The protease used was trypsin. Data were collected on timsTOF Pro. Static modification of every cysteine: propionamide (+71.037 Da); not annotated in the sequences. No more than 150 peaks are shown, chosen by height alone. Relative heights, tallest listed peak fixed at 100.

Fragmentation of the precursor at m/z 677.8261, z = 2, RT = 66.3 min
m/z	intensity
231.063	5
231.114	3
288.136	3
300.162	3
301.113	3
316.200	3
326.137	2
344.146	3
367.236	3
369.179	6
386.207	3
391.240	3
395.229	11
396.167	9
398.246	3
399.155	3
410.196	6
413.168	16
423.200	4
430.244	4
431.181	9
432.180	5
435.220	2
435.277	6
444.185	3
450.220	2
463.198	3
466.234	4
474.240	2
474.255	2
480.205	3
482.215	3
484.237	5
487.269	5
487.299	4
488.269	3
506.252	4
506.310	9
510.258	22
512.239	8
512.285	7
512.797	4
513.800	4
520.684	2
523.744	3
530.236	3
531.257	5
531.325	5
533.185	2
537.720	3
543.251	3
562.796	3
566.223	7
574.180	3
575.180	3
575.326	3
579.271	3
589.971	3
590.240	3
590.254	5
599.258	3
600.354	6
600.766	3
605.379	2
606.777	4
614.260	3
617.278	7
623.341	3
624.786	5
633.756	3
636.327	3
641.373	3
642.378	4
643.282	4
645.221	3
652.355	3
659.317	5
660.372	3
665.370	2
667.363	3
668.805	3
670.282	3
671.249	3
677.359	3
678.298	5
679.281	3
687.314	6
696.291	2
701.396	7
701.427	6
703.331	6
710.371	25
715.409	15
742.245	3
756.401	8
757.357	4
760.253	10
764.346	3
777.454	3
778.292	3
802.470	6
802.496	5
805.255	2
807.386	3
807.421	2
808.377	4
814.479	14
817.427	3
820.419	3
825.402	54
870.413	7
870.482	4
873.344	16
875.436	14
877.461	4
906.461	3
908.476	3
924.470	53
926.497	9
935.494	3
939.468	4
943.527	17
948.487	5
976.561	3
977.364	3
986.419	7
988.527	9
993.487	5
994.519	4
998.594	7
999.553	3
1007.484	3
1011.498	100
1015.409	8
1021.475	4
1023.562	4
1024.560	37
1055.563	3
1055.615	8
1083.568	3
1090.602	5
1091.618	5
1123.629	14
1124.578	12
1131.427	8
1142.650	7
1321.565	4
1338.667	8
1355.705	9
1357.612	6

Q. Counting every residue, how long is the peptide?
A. 12 residues long.

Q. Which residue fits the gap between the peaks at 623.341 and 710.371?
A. The spacing comes out at 87.030. That corresponds to serine (S), residue mass 87.032.

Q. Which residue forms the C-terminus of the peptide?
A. Residue: lysine (K).

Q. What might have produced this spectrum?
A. DDISVDSLDFTK
Certainty: 99%

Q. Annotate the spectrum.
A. 231.063 [b2], 326.137 [b3-18], 344.146 [b3], 395.229 [y3], 413.168 [b4-18], 431.181 [b4], 432.180 [b4 M+1], 506.252 [y9(2+)], 510.258 [y4], 512.239 [b5-18], 562.796 [y10(2+)], 623.341 [y5], 710.371 [y6], 807.386 [y7-18], 808.377 [y7-17], 825.402 [y7], 906.461 [y8-18], 924.470 [y8], 993.487 [y9-18], 1011.498 [y9], 1124.578 [y10]

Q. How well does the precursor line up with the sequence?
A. The m/z calculates to 677.8223, so the error is +5.6 ppm.

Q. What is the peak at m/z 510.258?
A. m/z 510.258 is assigned as y4, that is, the last 4 residues (DFTK), charge 1+.